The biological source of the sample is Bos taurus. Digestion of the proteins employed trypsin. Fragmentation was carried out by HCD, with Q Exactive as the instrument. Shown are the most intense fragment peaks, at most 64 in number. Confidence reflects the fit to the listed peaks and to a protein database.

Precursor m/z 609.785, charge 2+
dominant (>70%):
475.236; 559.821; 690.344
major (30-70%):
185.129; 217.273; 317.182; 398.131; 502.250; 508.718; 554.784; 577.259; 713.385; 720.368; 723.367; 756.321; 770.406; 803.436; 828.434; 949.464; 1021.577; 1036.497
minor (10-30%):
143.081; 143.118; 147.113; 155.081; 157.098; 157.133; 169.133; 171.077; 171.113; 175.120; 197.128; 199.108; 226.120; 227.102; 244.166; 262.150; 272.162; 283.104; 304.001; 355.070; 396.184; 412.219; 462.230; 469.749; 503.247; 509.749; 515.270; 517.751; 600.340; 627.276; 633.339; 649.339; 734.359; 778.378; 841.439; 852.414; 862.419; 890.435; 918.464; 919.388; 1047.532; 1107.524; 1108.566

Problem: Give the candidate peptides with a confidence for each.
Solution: EGNDILDEASR
P(correct): 0.99

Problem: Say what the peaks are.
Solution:
y1 175.120
y2 262.150
b3-H2O 283.104
b4-H2O 398.131
y4 462.230
y5 577.259
y6 690.344
y7 803.436
y8 918.464